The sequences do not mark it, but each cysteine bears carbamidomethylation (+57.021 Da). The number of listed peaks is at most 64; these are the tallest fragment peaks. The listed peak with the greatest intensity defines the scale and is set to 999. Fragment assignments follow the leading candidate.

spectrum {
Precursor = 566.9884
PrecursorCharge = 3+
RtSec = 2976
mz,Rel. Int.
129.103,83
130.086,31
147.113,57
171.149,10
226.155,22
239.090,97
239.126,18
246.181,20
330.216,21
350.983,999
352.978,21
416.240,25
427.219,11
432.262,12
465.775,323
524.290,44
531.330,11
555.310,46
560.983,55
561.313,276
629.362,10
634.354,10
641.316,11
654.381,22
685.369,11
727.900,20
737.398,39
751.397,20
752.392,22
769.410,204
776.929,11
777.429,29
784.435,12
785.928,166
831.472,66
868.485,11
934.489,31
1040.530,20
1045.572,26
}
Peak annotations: y1 (147.113), y2 (246.181), y3 (432.262), y4 (531.330), y5(2+) (330.216), y7 (831.472), y7(2+) (416.240), y8(2+) (465.775), y9 (1045.572), y11(2+) (629.362), y13(2+) (737.398), y14(2+) (785.928), y14(3+) (524.290), b2 (226.155), b5 (555.310), b6 (654.381), b7 (769.410), b8 (868.485), b10 (1040.530), b12(2+) (634.354), b14(2+) (776.929), y1-18 (129.103), y1-17 (130.086), y12-17(2+) (685.369), b7-18 (751.397), b7-17 (752.392), p-18(3+) (560.983), p-17(3+) (561.313), internal-PSEI (427.219), internal-PSEIVD (641.316)
Top hit: KPSEIVDVGDKVWVK
Estimated probability: 99%
Alternatives: -
PTMs: none
Chemical formula: C78H127N19O23
Calculated mass: 1697.9352 Da
Share of listed intensity explained: 58%
From protein: Zinc finger CCHC domain-containing protein 17 (ZCCHC17, Q9NP64)
Position in protein: 56-70
Species: Homo sapiens
Precursor neutral mass: 1697.943 Da
Residues whose order the peaks leave open: S3-E4, G9-D10

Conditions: The sample analysed here came from Homo sapiens. Fragmented using HCD.